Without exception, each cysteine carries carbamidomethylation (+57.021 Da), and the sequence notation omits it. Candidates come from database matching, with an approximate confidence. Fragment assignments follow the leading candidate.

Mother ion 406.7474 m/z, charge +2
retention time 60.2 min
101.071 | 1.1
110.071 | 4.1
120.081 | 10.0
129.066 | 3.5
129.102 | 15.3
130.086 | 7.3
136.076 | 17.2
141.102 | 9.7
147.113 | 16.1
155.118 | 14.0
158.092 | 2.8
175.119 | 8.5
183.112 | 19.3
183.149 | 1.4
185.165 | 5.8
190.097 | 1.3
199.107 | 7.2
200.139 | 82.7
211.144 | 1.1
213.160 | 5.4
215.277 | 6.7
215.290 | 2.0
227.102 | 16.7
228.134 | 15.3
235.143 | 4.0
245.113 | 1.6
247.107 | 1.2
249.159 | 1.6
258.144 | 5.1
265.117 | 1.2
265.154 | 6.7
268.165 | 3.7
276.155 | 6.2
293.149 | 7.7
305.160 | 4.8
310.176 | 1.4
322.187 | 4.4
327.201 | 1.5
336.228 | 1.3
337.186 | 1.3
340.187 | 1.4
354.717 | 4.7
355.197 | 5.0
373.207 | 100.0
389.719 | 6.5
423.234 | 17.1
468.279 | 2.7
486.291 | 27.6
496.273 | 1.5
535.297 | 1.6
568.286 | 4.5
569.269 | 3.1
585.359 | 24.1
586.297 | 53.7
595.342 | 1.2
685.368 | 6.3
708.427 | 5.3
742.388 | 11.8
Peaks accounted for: 373.207 [y3] | 200.139 [a2] | 486.291 [y4] | 585.359 [y5] | 227.102 [int(PE)] | 147.113 [y1] | 228.134 [b2] | 129.102 [y1-18] | 130.086 [y1-17] | 199.107 [int(PE-28)] | 276.155 [y2] | 185.165 [int(IV-28)] | 213.160 [int(IV)] | 258.144 [y2-18] | 355.197 [y3-18] | 468.279 [y4-18] | 327.201 [b3] | 183.149 [int(LP-28)] | 340.187 [int(LPE)] | 310.176 [b3-17] | 211.144 [int(LP)]
Call: NIVLPEK
Certainty: fair, 75%
Neutral mass: 811.480 Da

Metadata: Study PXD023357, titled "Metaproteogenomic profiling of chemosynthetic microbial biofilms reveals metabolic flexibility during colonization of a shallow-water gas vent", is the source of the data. Experimental condition: organism: microbial mat metagenome (Epsilon- and Gammaproteobacteria); material: filamentous microbial biofilm; setting: shallow-water marine gas vent, about 3 m depth; extract: total protein, Laemmli buffer and urea, in-gel trypsin digest; method: label-free nanoLC-MS/MS, C18, Q Exactive HF, data-dependent acquisition. Digestion was done with trypsin.